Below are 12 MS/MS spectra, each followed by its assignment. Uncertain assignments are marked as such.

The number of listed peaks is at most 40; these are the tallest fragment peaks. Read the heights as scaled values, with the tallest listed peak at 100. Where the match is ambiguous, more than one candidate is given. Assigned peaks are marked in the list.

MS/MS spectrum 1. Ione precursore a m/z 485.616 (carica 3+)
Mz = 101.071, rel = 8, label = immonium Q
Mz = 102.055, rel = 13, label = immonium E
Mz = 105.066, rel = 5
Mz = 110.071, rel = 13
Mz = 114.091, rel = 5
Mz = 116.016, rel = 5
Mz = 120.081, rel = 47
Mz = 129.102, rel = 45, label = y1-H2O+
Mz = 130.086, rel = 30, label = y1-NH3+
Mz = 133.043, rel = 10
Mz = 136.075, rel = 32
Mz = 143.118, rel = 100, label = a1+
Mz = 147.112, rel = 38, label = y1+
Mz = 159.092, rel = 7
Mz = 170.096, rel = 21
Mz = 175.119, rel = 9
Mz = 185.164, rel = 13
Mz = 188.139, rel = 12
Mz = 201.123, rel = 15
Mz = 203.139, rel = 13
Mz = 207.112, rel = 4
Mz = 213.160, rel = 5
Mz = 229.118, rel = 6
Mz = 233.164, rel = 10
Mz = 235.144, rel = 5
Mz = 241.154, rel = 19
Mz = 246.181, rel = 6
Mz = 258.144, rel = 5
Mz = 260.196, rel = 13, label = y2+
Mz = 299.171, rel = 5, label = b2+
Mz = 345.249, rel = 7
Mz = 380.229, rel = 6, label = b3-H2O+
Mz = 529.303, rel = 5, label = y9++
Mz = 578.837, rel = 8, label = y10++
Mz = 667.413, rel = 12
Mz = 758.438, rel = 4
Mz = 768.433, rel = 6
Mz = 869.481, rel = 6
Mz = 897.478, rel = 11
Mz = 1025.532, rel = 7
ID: [Carbamidomethyl]-LQVLRLDGNEIK [40%]
Observed mass: 1453.826 Da

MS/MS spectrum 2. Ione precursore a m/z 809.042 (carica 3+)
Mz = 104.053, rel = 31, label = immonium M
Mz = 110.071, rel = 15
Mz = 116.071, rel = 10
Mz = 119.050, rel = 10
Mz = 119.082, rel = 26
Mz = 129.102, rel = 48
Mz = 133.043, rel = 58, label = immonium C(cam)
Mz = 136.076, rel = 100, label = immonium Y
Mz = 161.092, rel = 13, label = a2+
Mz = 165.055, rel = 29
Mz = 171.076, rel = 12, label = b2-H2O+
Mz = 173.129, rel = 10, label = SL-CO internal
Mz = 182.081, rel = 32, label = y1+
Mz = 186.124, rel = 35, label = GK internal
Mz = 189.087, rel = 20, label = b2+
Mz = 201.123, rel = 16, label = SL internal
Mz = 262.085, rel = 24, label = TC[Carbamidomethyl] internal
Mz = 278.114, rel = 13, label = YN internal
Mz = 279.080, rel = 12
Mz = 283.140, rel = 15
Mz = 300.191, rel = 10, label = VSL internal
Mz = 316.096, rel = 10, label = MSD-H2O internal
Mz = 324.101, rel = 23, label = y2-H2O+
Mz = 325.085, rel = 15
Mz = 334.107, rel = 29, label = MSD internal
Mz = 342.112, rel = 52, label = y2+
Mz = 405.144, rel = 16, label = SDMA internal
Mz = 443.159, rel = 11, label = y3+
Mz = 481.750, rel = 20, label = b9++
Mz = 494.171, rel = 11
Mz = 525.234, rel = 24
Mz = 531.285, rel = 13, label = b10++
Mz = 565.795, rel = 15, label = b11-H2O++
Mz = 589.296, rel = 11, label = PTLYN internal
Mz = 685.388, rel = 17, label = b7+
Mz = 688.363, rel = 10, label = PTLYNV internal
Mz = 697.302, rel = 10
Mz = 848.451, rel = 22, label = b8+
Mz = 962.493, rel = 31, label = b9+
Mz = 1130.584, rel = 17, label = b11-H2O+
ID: STGKPTLYNVSLVMSDMASTC[Carbamidomethyl]Y [90%]
From protein: Ig mu chain C region (IGHM, A0A9L0S925); Observed mass: 2424.104 Da

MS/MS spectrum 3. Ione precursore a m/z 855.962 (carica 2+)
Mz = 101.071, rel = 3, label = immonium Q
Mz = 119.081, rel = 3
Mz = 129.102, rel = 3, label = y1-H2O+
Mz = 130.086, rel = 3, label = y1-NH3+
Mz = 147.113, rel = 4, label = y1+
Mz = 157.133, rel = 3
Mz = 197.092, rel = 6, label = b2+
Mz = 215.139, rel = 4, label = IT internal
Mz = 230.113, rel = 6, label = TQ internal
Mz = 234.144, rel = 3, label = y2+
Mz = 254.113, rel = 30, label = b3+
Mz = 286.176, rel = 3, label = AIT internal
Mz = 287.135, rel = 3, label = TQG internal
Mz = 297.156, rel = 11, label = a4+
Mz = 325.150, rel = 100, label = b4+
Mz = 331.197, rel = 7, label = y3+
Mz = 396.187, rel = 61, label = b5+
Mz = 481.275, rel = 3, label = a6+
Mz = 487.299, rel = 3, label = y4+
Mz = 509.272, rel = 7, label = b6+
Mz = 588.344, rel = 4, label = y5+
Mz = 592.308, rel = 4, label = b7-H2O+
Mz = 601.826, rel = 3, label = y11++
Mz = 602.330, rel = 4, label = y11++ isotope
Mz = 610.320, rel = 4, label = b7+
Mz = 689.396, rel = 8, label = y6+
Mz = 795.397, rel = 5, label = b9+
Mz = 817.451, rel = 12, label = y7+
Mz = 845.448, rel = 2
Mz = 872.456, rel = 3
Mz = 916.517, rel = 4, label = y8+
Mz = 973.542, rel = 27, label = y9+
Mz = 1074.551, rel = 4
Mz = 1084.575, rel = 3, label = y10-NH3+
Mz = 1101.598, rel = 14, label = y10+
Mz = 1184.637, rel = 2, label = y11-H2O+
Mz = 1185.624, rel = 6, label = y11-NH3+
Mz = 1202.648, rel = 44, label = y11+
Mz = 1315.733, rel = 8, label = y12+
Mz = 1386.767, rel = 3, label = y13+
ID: VN[Ammonia-loss]GAAITQGVQTTRPSK [75%]
Observed mass: 1709.909 Da

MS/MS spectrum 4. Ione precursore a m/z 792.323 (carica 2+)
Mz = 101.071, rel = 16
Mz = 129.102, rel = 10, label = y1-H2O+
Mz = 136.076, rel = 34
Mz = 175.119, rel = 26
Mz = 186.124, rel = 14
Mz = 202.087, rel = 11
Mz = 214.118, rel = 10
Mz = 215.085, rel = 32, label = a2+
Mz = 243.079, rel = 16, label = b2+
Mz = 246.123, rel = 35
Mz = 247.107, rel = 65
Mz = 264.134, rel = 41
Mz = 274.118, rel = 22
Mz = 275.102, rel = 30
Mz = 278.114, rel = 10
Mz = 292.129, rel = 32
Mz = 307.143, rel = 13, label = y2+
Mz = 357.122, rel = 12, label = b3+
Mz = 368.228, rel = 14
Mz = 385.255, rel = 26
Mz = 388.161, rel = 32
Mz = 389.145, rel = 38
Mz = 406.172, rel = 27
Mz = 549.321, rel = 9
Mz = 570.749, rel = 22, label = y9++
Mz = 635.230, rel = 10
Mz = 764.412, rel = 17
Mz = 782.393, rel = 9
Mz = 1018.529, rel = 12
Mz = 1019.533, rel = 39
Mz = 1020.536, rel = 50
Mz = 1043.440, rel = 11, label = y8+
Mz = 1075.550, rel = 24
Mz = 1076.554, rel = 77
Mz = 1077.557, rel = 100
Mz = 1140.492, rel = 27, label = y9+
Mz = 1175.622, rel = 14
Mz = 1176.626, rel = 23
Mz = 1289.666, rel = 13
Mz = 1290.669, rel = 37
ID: C[Pyro-carbamidomethyl]VNSPGSFRC[Carbamidomethyl]EC[Carbamidomethyl]K [40%]
Observed mass: 1582.631 Da

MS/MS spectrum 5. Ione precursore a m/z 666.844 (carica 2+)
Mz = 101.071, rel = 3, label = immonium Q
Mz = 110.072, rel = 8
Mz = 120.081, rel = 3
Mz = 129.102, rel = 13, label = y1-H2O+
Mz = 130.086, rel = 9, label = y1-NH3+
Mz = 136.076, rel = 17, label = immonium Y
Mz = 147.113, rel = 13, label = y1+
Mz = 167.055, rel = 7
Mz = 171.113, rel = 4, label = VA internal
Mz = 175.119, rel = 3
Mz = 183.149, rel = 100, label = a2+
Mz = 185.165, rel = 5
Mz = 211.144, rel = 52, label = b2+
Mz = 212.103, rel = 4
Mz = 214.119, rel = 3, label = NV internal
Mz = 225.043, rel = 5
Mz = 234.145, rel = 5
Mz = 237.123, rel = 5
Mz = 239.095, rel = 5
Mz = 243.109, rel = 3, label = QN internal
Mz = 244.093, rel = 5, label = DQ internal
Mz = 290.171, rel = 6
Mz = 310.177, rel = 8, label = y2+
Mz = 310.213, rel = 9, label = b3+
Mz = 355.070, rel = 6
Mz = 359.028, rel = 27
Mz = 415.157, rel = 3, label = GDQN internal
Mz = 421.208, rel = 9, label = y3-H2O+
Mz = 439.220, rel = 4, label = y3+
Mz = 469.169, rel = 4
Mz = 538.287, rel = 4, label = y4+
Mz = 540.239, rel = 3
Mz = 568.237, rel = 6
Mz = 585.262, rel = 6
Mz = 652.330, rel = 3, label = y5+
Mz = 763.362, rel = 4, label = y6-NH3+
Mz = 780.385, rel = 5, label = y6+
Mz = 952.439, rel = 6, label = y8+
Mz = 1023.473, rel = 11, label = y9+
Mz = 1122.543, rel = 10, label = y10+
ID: PIVAGDQNVEYK [99%]
From protein: Four and a half LIM domains protein 1 (FHL1, A0A9L0R1E1); Observed mass: 1331.673 Da

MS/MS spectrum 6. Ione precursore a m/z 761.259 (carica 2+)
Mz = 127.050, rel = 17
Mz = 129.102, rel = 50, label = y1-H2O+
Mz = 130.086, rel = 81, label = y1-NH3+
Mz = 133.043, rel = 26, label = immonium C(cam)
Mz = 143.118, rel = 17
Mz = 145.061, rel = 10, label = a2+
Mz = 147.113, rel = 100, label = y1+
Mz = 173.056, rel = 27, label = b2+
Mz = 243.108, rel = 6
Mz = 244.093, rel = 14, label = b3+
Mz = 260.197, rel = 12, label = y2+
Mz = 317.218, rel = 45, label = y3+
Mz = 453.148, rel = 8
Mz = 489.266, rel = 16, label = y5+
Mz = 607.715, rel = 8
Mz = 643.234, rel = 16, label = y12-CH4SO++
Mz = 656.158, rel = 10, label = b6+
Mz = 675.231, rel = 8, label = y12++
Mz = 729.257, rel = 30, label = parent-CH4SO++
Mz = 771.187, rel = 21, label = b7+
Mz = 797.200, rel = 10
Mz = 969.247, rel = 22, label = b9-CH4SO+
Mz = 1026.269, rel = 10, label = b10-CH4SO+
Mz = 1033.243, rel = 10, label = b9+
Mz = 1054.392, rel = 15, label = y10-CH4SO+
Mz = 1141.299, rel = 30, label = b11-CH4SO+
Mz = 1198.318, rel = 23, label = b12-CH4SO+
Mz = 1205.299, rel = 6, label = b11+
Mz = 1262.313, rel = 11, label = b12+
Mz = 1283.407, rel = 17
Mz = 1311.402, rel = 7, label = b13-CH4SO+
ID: GDAC[Carbamidomethyl]DDDM[Oxidation]DGDGIK + a sodium ion in place of a proton (+21.982 Da) (site open) [90%]
From protein: Thrombospondin-4 (THBS4, F7E0P3); Observed mass: 1520.503 Da

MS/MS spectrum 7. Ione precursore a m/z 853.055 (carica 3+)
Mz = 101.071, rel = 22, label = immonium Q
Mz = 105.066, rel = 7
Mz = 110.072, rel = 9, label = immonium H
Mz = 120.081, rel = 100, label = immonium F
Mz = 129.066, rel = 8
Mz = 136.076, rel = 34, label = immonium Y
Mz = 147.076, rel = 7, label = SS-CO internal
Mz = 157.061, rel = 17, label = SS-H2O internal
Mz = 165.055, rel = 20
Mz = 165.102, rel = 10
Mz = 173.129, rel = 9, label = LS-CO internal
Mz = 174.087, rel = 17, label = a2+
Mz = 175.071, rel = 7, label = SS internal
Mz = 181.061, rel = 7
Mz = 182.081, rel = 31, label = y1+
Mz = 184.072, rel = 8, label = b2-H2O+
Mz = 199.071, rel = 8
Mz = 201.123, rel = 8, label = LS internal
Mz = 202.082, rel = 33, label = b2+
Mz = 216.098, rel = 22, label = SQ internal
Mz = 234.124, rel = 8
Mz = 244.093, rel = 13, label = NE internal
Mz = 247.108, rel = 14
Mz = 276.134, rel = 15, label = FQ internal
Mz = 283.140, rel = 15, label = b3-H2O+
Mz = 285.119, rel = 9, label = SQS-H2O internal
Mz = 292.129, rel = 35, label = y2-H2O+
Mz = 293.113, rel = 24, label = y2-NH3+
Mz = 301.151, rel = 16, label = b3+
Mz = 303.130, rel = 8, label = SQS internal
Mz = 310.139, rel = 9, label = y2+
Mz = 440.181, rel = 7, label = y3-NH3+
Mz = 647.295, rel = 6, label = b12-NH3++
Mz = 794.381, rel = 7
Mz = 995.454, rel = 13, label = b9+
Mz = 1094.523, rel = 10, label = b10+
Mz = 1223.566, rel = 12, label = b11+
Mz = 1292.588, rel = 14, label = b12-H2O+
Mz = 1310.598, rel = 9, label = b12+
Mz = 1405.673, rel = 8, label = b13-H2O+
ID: NSVNELSHNVESISQSSSSNFQY [90%]
From protein: Fibrinogen beta chain (FGB, F6PH38); Observed mass: 2556.143 Da

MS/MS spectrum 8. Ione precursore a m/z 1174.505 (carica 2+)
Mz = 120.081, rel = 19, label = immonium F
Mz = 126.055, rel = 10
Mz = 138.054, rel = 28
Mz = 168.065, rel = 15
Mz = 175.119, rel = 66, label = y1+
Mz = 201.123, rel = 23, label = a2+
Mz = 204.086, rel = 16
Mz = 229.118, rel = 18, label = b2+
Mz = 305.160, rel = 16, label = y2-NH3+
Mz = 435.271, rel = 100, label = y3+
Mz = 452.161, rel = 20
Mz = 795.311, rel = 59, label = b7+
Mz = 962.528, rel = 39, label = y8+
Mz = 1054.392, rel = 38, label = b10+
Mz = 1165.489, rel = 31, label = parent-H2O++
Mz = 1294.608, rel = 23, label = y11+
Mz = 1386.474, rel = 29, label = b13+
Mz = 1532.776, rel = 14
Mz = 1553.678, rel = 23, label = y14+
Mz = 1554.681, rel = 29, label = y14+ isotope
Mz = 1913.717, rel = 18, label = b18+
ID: EVVNSEDGSDC[Carbamidomethyl]GDAVELDLFR and a sodium ion in place of a proton (+21.982 Da), position not fixed by the fragments [40%]
Observed mass: 2346.995 Da

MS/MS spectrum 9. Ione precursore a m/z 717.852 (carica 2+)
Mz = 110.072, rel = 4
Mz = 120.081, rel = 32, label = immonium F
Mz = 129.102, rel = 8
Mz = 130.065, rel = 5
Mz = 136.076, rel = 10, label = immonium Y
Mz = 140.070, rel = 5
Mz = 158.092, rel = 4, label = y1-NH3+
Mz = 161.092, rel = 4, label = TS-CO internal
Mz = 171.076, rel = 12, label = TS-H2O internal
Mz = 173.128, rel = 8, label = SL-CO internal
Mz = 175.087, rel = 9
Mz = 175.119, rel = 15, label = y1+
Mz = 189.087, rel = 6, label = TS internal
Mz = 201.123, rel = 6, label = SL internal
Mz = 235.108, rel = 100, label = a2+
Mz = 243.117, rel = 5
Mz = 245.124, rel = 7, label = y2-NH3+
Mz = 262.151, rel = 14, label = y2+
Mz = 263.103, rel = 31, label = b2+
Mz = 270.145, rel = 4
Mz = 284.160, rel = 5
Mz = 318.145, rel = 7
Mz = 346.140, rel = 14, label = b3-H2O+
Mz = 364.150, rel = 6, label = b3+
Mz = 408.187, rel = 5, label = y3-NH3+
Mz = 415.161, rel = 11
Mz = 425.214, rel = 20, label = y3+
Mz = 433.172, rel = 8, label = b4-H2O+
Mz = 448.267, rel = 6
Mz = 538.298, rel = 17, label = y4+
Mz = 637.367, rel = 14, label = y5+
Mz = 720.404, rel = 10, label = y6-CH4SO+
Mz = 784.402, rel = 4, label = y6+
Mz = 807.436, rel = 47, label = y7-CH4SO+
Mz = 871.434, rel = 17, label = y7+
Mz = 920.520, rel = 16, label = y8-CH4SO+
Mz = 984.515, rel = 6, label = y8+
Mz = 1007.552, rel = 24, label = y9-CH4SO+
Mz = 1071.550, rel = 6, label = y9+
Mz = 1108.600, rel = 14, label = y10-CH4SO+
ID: DFTSLSM[Oxidation]VLYSR [99%]
Observed mass: 1433.689 Da

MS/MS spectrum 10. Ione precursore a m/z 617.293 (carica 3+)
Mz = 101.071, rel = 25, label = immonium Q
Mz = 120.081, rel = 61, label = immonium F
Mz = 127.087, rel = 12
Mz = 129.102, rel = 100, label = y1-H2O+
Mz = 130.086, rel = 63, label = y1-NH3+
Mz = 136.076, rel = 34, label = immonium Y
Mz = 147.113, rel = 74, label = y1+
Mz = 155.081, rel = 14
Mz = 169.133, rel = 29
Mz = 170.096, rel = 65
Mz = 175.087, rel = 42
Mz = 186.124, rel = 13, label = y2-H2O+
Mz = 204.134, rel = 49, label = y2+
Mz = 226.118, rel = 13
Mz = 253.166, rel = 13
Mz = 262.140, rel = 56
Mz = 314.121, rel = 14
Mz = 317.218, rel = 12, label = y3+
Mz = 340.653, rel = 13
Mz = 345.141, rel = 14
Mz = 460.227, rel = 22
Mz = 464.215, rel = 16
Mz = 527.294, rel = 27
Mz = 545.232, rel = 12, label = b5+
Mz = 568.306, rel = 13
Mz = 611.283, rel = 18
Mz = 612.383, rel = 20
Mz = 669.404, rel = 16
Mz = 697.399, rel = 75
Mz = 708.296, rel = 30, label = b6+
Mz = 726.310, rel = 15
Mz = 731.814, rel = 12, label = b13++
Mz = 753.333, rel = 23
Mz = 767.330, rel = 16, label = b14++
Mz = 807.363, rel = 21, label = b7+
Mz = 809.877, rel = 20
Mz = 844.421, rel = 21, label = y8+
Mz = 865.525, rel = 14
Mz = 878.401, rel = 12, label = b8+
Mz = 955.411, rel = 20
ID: DSGREYVAQFEASALGK plus a sodium ion in place of a proton (+21.982 Da), site not determined [90%]
From protein: Apolipoprotein A-I (APOA1, A0A9L0RR06); Observed mass: 1848.857 Da

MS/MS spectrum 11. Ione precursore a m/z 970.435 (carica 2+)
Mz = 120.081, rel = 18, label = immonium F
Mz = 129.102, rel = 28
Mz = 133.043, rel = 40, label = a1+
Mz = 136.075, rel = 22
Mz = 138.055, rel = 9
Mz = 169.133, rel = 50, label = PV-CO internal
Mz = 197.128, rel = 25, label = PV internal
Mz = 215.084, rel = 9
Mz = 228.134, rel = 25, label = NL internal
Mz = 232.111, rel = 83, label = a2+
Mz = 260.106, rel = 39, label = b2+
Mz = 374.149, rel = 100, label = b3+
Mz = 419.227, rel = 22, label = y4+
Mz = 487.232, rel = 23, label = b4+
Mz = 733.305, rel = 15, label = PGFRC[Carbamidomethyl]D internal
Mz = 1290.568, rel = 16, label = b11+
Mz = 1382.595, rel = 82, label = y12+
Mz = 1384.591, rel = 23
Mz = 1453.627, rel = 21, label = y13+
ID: C[Carbamidomethyl]VNLAPGFRC[Carbamidomethyl]DAC[Carbamidomethyl]PVGF [90%]
From protein: Thrombospondin-4 (THBS4, F7E0P3); Observed mass: 1938.855 Da

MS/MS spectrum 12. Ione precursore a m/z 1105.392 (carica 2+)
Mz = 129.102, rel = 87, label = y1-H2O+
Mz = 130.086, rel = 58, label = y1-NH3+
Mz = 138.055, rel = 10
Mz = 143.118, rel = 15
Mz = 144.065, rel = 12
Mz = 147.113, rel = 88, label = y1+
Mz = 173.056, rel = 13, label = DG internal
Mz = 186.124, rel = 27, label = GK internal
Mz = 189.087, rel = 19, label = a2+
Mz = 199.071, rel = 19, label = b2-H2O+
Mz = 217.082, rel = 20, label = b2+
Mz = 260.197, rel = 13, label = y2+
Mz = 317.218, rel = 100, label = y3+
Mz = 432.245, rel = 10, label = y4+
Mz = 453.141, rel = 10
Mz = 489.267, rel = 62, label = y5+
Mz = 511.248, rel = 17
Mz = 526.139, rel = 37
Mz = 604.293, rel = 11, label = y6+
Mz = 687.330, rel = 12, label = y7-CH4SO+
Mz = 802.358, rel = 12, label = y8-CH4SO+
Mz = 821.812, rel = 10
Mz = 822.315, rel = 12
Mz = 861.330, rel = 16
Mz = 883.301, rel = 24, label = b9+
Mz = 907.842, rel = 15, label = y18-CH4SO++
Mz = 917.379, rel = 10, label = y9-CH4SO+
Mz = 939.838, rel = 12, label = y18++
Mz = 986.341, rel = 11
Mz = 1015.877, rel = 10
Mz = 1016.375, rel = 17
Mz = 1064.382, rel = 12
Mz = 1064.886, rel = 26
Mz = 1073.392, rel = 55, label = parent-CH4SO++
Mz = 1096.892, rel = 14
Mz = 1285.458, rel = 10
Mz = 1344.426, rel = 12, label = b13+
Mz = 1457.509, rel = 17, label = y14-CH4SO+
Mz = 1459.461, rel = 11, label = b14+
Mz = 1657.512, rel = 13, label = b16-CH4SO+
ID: DTDGDGKGDAC[Carbamidomethyl]DDDM[Oxidation]DGDGIK with a sodium ion in place of a proton (+21.982 Da) (unlocalised) [90%]
From protein: Thrombospondin-4 (THBS4, F7E0P3); Observed mass: 2208.769 Da

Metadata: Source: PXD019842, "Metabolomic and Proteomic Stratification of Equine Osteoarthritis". Species of origin: Equus caballus. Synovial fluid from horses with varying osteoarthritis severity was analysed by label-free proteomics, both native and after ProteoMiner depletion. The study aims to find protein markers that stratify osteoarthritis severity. Digestion enzyme: trypsin. Recorded on Q Exactive.